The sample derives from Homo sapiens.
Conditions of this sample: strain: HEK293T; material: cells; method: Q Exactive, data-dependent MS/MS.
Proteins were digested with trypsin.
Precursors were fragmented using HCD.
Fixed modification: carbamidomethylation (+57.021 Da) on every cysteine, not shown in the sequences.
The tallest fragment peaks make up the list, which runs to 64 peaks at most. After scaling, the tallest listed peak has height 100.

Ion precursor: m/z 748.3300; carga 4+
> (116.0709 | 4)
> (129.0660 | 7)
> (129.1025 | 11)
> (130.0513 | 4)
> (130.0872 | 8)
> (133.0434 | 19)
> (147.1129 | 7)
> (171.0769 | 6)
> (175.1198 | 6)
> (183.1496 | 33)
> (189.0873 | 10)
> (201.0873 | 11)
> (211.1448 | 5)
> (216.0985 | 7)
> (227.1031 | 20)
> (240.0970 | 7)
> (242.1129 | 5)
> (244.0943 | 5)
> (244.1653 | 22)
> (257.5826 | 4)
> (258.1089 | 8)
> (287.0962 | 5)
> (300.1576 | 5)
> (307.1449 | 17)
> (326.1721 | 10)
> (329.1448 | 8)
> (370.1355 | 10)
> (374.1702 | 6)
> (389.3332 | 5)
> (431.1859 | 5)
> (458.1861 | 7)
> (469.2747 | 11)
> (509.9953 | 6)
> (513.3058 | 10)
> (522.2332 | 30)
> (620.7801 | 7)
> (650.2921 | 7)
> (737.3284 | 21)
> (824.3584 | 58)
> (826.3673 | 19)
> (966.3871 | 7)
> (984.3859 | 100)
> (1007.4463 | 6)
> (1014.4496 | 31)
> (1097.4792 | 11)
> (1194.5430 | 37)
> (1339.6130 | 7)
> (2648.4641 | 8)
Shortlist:
  STANGPDKNEPEVEAEQPLCSSQSQCK [90%]
Modifications: only the fixed ones; Formula: C119H192N36O50S2; Calculated mass: 2989.3029 Da; Precursor mass error: -4.0 ppm; Explained intensity: 84%; Cleavages seen: 15 of 26; Observed mass: 2989.291 Da; Stretches of unproven order: S1-T2, A3-N4, P6-E10, P11-E12, E14-Q17, S24-Q25
Assignments:
129.1025 y1-H2O
130.0872 y1-NH3
133.0434 imm. C(cam)
147.1129 y1
171.0769 b2-H2O
183.1496 internal-PL-CO
189.0873 b2
201.0873 internal-EA
211.1448 internal-PL
216.0985 internal-SQ
227.1031 internal-EP
240.0970 internal-EQ-H2O
242.1129 b3-H2O
244.0943 internal-NE
258.1089 internal-EQ
300.1576 internal-VEA
307.1449 y2
326.1721 internal-PEV
329.1448 internal-AEQ
374.1702 b4
431.1859 b5
458.1861 internal-EAEQ
522.2332 y4
620.7801 b12^2+
650.2921 y5
737.3284 y6
824.3584 y7
826.3673 y14^2+
966.3871 y8-H2O
984.3859 y8
1014.4496 b10
1097.4792 y9
1194.5430 y10
1339.6130 b13